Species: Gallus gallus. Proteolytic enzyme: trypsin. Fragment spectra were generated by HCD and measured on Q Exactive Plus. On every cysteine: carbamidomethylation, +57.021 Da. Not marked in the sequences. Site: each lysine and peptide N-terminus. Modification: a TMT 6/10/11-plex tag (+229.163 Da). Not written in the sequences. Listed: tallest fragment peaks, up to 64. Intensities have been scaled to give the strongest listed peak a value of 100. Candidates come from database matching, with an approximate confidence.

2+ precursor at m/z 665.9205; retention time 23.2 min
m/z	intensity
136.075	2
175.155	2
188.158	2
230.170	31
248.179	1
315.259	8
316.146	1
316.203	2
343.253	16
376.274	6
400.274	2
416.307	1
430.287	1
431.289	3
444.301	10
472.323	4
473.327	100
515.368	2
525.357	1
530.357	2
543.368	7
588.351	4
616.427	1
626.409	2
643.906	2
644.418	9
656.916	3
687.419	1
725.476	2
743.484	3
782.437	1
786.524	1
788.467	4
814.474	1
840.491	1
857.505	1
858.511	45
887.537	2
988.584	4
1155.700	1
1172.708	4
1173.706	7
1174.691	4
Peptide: LTVTVDPK - 99%
Mods: only the fixed ones | Formula: C55[13C]8H109N11[15N]2O17 | Mass error: -0.7 ppm | Bond coverage: 7 of 7 | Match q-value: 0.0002 | Protein match: Vigilin (HDLBP, P81021) | Species: Gallus gallus
Marked peaks:
136.075	2	unknown
175.155	2	unknown
188.158	2	unknown
230.170	31	intact tag
248.179	1	unknown
315.259	8	a1
316.146	1	unknown
316.203	2	unknown
343.253	16	b1
376.274	6	y1
400.274	2	unknown
416.307	1	a2
430.287	1	unknown
431.289	3	unknown
444.301	10	b2
472.323	4	unknown
473.327	100	y2
515.368	2	unknown
525.357	1	b3-H2O
530.357	2	unknown
543.368	7	b3
588.351	4	y3
616.427	1	unknown
626.409	2	b4-H2O
643.906	2	unknown
644.418	9	b4
656.916	3	parent-H2O++
687.419	1	y4
725.476	2	b5-H2O
743.484	3	b5
782.437	1	unknown
786.524	1	unknown
788.467	4	y5
814.474	1	unknown
840.491	1	unknown
857.505	1	unknown
858.511	45	b6
887.537	2	y6
988.584	4	y7
1155.700	1	unknown
1172.708	4	unknown
1173.706	7	unknown
1174.691	4	unknown